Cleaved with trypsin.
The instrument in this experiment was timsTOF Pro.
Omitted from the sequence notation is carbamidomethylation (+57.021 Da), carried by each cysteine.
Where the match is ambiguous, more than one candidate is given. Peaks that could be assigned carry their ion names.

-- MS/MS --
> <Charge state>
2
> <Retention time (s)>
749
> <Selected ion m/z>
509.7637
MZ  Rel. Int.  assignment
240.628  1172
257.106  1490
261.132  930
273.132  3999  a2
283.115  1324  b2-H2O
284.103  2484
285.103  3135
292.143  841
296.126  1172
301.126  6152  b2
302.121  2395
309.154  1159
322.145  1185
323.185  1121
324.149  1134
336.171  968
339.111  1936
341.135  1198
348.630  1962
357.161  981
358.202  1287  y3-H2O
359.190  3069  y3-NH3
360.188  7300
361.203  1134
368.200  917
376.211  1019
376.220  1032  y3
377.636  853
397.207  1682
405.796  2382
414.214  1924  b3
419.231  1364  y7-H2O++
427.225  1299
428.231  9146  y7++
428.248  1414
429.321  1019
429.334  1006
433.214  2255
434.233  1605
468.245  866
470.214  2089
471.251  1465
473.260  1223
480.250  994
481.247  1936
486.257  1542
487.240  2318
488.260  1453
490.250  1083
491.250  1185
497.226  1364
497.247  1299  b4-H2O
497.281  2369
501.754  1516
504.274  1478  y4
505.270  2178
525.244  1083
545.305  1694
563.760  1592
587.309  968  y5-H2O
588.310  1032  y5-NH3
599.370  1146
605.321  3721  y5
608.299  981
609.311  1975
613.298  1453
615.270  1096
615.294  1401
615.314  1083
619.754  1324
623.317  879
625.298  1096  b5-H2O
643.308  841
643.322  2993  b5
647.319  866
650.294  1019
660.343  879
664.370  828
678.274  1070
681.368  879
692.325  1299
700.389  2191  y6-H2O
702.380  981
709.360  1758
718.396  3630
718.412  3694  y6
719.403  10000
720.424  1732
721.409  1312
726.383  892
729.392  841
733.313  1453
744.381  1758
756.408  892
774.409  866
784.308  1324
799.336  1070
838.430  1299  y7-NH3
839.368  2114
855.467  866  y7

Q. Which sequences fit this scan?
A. YHLTQQTK
Probability correct: 0.98

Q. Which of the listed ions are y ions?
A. y3, y4, y5, y6 and y7.

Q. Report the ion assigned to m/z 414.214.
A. m/z 414.214, ion b3, the first 3 residues (YHL), charge 1+.

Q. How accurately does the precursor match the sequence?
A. From the calculated m/z, 509.7694, an error of -11.3 ppm follows.

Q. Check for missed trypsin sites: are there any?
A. Missed cleavages: none.